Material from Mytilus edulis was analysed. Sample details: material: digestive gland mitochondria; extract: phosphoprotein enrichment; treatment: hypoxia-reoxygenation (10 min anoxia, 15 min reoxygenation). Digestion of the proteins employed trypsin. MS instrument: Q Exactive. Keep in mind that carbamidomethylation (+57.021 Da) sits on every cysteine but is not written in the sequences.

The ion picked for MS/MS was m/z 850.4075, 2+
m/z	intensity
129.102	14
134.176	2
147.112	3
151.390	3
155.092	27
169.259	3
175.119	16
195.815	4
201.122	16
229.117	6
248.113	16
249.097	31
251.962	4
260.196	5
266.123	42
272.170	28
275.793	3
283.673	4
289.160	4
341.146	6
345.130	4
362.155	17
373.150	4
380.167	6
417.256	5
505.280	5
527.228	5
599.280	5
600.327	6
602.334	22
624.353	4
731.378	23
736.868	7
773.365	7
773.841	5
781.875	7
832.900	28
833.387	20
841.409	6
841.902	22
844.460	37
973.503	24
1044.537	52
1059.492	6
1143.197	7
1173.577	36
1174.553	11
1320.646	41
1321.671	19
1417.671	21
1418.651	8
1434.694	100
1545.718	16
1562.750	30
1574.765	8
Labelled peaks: 175.119 = y1 +R | 289.160 = y2 +N | 417.256 = y3 +K | 602.334 = y5 +AN | 731.378 = y6 +E | 844.460 = y7 +L | 973.503 = y8 +E | 1044.537 = y9 +A | 1173.577 = y10 +E | 1320.646 = y11 +F | 1434.694 = y12 +N | 1562.750 = y13 +Q | 781.875 = y13^2 | 266.123 = b2 +HQ | 380.167 = b3 +N | 527.228 = b4 +F | 1417.671 = y12-NH3 | 1545.718 = y13-NH3 | 773.365 = y13-NH3^2 | 248.113 = b2-H2O | 249.097 = b2-NH3 | 362.155 = b3-H2O | 841.409 = prec-H2O^2 | 841.902 = prec-NH3^2
Proposed peptide: HQNFEAELEANKNR
Estimated confidence: 0.99
Modified residues: none; Formula: C71H110N24O25; Monoisotopic mass: 1698.8074 Da; Precursor mass error: -4.1 ppm; Explained intensity: 68%; Bond coverage: 12 of 13; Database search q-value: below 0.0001; From protein: SPTA (MEDL_68691, A0A8S3VPY6); Residues: 648-661; Residues whose order the peaks leave open: A10-N11